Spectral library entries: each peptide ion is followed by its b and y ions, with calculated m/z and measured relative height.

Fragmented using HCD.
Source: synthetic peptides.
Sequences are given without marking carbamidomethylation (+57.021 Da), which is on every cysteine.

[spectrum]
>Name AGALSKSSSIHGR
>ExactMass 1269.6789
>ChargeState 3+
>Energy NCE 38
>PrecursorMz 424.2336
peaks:
129.066;56 b2
175.119;44 y1
185.103;24 y3++
200.103;28 b3
232.140;27 y2
369.199;59 y3
436.241;19 y8++
479.757;23 y9++
482.283;15 y4
536.299;15 y10++
656.347;36 y6
743.379;100 y7
958.506;21 y9

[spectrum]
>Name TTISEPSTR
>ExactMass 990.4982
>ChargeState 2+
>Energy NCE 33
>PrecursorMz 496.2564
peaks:
203.103;24 b2
230.629;1 y4++
276.167;1 y2
316.187;1 b3
363.199;2 y3
403.219;1 b4
460.251;65 y4
589.294;14 y5
676.326;100 y6
789.410;61 y7
890.458;3 y8

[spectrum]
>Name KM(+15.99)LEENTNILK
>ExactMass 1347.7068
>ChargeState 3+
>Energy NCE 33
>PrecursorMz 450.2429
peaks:
147.113;100 y1
195.114;15 b3++
244.166;3 y4++
259.636;2 b4++
260.197;83 y2
276.138;22 b2
294.689;3 y5++
324.157;3 b5++
373.281;28 y3
389.222;42 b3
487.324;42 y4
518.264;42 b4
588.372;42 y5
647.307;23 b5
702.414;21 y6
761.350;15 b6
831.457;3 y7
976.440;6 b8

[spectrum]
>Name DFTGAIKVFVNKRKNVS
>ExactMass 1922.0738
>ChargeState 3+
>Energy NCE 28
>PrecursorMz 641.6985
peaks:
106.050;5 y1
205.118;1 y2
263.103;50 b2
364.150;14 b3
366.230;2 y6++
421.172;2 b4
423.251;1 y7++
447.256;2 y4
472.785;3 y8++
492.209;9 b5
546.320;6 y9++
595.854;10 y10++
603.357;37 y5
605.293;4 b6
659.901;26 y11++
716.443;29 y12++
731.452;2 y6
733.388;2 b7
738.920;1 b13++
751.962;15 y13++
780.473;100 y14++
802.967;2 b14++
832.456;4 b8
845.495;6 y7
859.989;2 b15++
909.523;3 b16++
944.564;2 y8
1091.632;5 y9
1190.700;3 y10

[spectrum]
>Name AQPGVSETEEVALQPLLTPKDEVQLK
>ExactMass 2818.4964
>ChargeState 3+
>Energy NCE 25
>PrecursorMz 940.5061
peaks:
147.113;4 y1
200.103;100 b2
260.197;5 y2
297.156;1 b3
354.177;7 b4
388.255;3 y3
453.246;24 b5
478.774;5 y8++
487.324;5 y4
529.298;5 y9++
540.278;4 b6
585.840;2 y10++
616.366;5 y5
669.320;7 b7
690.909;25 y12++
731.393;1 y6
754.938;8 y13++
770.368;2 b8
811.480;13 y14++
846.998;22 y15++
896.533;12 y16++
899.411;2 b9
956.541;14 y8
961.054;11 y17++
1025.575;11 y18++
1028.453;1 b10
1057.589;9 y9
1076.099;16 y19++
1127.521;2 b11
1140.620;8 y20++
1170.673;4 y10
1184.136;41 y21++
1198.559;2 b12
1262.181;6 y23++
1310.708;86 y24++
1380.810;21 y12
1439.701;1 b14
1508.868;3 y13
1621.952;1 y14
1692.990;2 y15

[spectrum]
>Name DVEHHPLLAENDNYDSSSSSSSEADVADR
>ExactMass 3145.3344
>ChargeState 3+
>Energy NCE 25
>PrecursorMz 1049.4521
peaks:
175.119;36 y1
290.146;23 y2
361.183;59 y3
460.251;45 y4
481.204;8 b4
575.278;32 y5
618.263;58 b5
628.307;16 b11++
646.315;45 y6
685.820;31 b12++
742.842;44 b13++
750.308;6 y15++
775.358;33 y7
824.374;70 b14++
828.400;40 b7
862.390;64 y8
881.887;92 b15++
925.403;44 b16++
941.484;50 b8
949.422;77 y9
968.919;22 b17++
1012.435;13 b18++
1012.521;24 b9
1036.454;100 y10
1055.951;9 b19++
1099.467;16 b20++
1103.436;6 y21++
1123.486;86 y11
1141.564;24 b10
1142.983;12 b21++
1159.978;9 y22++
1210.518;83 y12
1251.020;7 b23++
1255.607;9 b11
1265.047;10 y24++
1286.539;6 b24++
1297.550;47 y13
1344.052;10 b25++
1370.634;14 b12
1384.582;60 y14
1393.587;10 b26++
1429.105;7 b27++
1484.676;15 b13
1499.609;55 y15
1662.672;12 y16
1762.767;7 b15

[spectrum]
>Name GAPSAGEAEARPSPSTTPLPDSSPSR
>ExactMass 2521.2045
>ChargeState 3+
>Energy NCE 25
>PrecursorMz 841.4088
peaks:
226.119;51 b3
313.151;31 b4
373.177;11 y7++
384.188;27 b5
478.246;19 y9++
499.239;13 b11++
528.770;10 y10++
533.268;42 y5
570.252;20 b7
641.289;13 b8
733.847;10 b16++
745.348;62 y7
763.378;11 y15++
784.371;68 b17++
876.947;35 y17++
889.439;28 b19++
941.469;30 y18++
955.484;61 y9
976.987;38 y19++
995.479;14 b21++
997.470;12 b11
1041.509;22 y20++
1056.532;9 y10
1070.019;100 y21++
1105.538;49 y22++
1149.054;62 y23++

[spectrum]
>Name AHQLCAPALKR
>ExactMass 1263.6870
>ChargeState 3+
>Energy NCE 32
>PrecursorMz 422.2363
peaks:
175.119;55 y1
208.653;1 y3++
209.103;36 b2
244.171;1 y4++
292.698;39 y5++
303.214;10 y2
305.642;3 b5++
328.216;1 y6++
337.162;29 b3
341.160;1 b6++
408.231;2 y7++
416.298;32 y3
450.246;25 b4
464.773;3 y8++
487.335;41 y4
584.388;100 y5
597.332;2 y10++
610.277;15 b5
655.425;16 y6
681.314;11 b6
815.456;11 y7
928.540;1 y8

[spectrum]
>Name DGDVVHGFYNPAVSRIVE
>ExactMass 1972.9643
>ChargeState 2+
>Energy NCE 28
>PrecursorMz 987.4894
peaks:
148.060;7 y1
173.056;1 b2
247.129;1 y2
288.083;28 b3
387.151;40 b4
486.219;17 b5
516.314;3 y4
601.267;1 b11++
603.346;18 y5
623.278;41 b6
636.786;1 b12++
680.300;17 b7
702.414;5 y6
744.883;100 y13++
773.452;2 y7
794.418;22 y14++
807.887;9 b15++
827.368;17 b8
843.952;12 y15++
864.429;12 b16++
870.504;35 y8
901.465;4 y16++
913.963;24 b17++
929.976;24 y17++
984.547;20 y9
990.432;10 b9
1104.474;12 b10
1147.611;23 y10
1272.564;3 b12
1294.679;15 y11
1351.700;66 y12
1371.633;4 b13
1458.665;1 b14
1488.759;30 y13
1587.828;5 y14

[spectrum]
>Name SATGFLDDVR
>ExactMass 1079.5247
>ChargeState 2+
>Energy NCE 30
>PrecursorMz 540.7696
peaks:
159.076;51 b2
175.119;17 y1
260.124;13 b3
274.187;30 y2
309.166;1 y5++
317.146;4 b4
382.701;16 y6++
389.214;17 y3
461.735;16 y8++
464.214;4 b5
504.241;65 y4
617.325;100 y5
764.394;44 y6
821.415;85 y7
922.463;49 y8